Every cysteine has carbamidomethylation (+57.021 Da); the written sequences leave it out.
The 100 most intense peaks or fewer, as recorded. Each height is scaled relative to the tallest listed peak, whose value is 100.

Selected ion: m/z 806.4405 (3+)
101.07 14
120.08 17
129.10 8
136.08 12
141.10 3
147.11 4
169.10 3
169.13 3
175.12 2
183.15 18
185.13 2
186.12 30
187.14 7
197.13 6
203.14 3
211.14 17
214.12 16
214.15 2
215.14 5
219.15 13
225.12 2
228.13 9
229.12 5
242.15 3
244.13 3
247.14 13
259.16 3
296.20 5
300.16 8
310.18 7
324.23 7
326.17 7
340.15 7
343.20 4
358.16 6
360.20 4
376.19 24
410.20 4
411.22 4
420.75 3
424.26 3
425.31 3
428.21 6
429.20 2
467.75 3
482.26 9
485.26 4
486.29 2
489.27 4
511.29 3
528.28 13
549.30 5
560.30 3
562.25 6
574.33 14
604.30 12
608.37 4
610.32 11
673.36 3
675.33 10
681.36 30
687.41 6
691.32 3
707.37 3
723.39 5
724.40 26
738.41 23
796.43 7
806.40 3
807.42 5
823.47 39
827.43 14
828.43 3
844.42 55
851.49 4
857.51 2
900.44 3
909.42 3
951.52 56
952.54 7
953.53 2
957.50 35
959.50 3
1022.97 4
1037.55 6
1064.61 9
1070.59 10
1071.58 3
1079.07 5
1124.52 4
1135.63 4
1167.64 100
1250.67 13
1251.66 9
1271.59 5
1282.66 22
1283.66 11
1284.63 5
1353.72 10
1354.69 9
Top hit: NVDKAPVVQLADPLLYAQATYK
Confidence: secure, 99%
PTMs: none
Explained intensity: 66%
Backbone bonds with an ion: 17 of 21
Source protein: Cytosol aminopeptidase (loopin-1, Q7K2S9)
Organism: Drosophila melanogaster
Observed mass: 2416.300 Da
What each peak is: 1167.64 y10, 951.52 b9, 844.42 y7, 823.47 b8, 957.50 y8, 186.12 a2, 681.36 y6, 724.40 b7, 1282.66 y11, 183.15 int(PL-CO), 211.14 int(PL), 214.12 b2, 101.07 imm. Q, 1250.67 b12, 528.28 b5, 136.08 imm. Y, 1283.66 y11 iso1, 610.32 y5, 1070.59 y9, 1353.72 y12, 1064.61 b10, 228.13 int(VQ), 482.26 y4, 129.10 y1-H2O, 300.16 int(LAD), 324.23 int(PLL), 310.18 y2, 326.17 int(DPL), 197.13 int(PV), 428.21 int(QLAD), 296.20 int(PVV), 343.20 int(VDK), 411.22 y3, 147.11 y1, 169.13 int(PV-CO), 707.37 b7-NH3, 244.13 int(DK), 467.75 b9-NH3++, 169.10 int(AP), 141.10 int(AP-CO), 242.15 int(QL), 424.26 int(PVVQ), 214.15 int(QL-CO), 185.13 int(LA)

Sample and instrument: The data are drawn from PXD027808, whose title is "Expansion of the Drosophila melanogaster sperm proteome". Organism of origin: Drosophila melanogaster. Sample conditions: strain: w1118; material: sperm from seminal vesicles; time: 7 days old; medium: cornmeal medium. Proteins were digested with trypsin. Instrument: Q Exactive.